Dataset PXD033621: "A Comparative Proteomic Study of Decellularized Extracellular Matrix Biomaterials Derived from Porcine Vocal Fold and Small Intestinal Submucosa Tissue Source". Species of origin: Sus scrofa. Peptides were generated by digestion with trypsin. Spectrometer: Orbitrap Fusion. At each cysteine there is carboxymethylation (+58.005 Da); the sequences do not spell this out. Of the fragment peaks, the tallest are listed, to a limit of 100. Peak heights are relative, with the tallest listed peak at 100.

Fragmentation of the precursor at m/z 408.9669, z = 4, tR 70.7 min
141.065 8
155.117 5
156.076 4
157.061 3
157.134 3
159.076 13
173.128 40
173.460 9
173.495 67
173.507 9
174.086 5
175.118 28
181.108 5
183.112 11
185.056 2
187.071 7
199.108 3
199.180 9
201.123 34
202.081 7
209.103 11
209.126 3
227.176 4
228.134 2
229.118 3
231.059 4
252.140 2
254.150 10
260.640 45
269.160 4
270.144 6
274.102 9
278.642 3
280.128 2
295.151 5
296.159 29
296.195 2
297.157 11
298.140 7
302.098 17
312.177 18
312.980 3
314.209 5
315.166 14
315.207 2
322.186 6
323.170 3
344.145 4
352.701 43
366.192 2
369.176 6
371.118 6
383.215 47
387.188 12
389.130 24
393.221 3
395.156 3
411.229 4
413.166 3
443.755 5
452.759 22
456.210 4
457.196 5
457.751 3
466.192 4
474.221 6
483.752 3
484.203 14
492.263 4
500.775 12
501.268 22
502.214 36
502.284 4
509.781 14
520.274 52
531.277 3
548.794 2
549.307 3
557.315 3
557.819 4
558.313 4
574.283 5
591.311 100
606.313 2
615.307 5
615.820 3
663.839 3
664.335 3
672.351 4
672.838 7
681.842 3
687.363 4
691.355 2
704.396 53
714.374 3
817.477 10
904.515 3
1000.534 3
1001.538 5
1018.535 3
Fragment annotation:
  175.12 y1 +R
  312.18 y2 +H
  383.22 y3 +A
  520.27 y4 +H
  260.64 y4++
  591.31 y5 +A
  296.16 y5++
  704.40 y6 +I
  352.70 y6++
  817.48 y7 +L
  904.52 y8 +S
  452.76 y8++
  509.78 y9++ +N
  201.12 b2 +LS
  387.19 b4 +AD
  502.21 b5 +D
  295.15 y2-NH3
  366.19 y3-NH3
  574.28 y5-NH3
  687.36 y6-NH3
  443.76 y8-H2O++
  1000.53 y9-H2O
  1001.54 y9-NH3
  500.78 y9-H2O++
  501.27 y9-NH3++
  557.32 y10-H2O++
  672.35 y12-H2O++
  672.84 y12-NH3++
  183.11 b2-H2O
  254.15 b3-H2O
  369.18 b4-H2O
  484.20 b5-H2O
  173.13 a2
  474.22 a5
  141.07 SA-H2O internal
  159.08 SA internal
  174.09 NS-CO internal
  181.11 AH-CO internal
  187.07 AD internal
  199.18 LI-CO internal
  202.08 NS internal
  209.10 AH internal
  227.18 LI internal
  228.13 LN internal
  229.12 DL internal
  231.06 DD internal
  274.10 SAD internal
  296.20 SLI-H2O internal
  297.16 LNS-H2O internal
  302.10 ADD internal
  314.21 SLI internal
  315.17 LNS internal
  322.19 IAH internal
  344.15 DDL internal
  389.13 SADD internal
  393.22 IAHA internal
  557.82 y10-H2O++ 13C
Assignment: LSADDLNSLIAHAHR
Assignment confidence: secure, 99%
Formula: C69H113N23O23 | Calculated monoisotopic mass: 1631.8380 Da | Share of listed intensity explained: 80% | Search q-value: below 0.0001